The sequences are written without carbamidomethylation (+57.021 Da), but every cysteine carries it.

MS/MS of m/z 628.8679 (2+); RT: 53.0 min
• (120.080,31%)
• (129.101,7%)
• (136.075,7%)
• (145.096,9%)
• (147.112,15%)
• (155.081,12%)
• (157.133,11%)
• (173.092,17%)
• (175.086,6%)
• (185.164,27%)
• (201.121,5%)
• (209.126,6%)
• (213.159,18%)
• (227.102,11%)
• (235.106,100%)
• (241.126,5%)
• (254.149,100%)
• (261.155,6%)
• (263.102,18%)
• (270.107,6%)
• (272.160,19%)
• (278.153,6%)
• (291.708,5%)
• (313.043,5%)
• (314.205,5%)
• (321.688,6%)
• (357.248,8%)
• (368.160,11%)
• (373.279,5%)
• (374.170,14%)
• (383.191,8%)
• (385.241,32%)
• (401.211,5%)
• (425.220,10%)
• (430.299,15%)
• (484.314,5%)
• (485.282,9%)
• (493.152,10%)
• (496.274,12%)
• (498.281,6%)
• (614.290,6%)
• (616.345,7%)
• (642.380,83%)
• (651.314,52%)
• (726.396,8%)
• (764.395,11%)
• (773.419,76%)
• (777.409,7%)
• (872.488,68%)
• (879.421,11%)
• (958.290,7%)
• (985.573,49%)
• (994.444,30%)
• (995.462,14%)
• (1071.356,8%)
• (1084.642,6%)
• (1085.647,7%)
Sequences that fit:
  ATVLVMPN[Deamidated]GLLK, probability 98%
Elemental formula: C57H101N13O16S; Precursor error: +0.2 ppm; Intensity explained: 58%; Backbone bonds with an ion: 8 of 11; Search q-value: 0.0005; Protein: Peptidase M24 domain-containing protein (CELE_W08E12.7, Q9N5B3); Species: Caenorhabditis elegans
Assignments: 129.101 y1-H2O, 145.096 a2, 147.112 y1, 155.081 b2-H2O, 173.092 b2, 185.164 internal VL-CO, 201.121 internal TV, 213.159 internal VL, 254.149 b3-H2O, 270.107 internal PN[Deamidated]G, 272.160 b3, 314.205 internal TVL, 357.248 a4, 373.279 y3, 383.191 internal PN[Deamidated]GL, 385.241 b4, 430.299 y4, 484.314 b5, 496.274 internal PN[Deamidated]GLL, 642.380 y6, 773.419 y7, 872.488 y8, 985.573 y9, 1084.642 y10, 1085.647 y10+i

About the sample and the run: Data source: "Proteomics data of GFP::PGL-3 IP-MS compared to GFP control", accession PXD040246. Biological source: Caenorhabditis elegans. Recorded for this sample: material: embryos; treatment: heat stress (26 °C); extract: GFP-Trap immunoprecipitation. The enzyme used for digestion was trypsin. Peptides were fragmented with HCD and the spectra were recorded on Orbitrap Exploris 480.